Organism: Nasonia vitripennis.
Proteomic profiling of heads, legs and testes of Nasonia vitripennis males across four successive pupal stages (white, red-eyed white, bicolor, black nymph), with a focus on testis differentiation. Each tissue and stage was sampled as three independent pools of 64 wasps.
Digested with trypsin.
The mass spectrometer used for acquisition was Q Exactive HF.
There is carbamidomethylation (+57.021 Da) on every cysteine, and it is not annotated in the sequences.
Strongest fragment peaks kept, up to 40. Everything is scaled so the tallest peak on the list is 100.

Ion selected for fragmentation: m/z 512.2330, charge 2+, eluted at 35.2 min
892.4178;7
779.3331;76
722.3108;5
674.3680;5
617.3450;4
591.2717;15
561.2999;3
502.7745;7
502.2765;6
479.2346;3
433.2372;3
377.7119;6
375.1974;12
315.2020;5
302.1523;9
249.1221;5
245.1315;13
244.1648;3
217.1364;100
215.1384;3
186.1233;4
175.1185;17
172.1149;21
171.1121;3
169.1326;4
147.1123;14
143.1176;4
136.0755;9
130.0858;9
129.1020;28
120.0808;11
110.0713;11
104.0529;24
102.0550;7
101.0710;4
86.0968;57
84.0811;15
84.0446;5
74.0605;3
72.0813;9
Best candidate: MIGMTDAER [confident, 99%]
Matched intensity: 65%
Cleavages seen: 6 of 8
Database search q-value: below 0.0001
Species: Nasonia vitripennis
Residues whose order the peaks leave open: T5-D6, A7-E8
Interpreted peaks: a2 at 217.1364 | y7 at 779.3331 | immonium L/I at 86.0968 | immonium M at 104.0529 | y1 at 175.1185 | y5 at 591.2717 | b2 at 245.1315 | y3 at 375.1974 | b3 at 302.1523 | y8 at 892.4178 | immonium E at 102.0550 | immonium E-H2O at 84.0446 | y6 at 722.3108 | IG-CO internal at 143.1176 | IG internal at 171.1121 | immonium T at 74.0605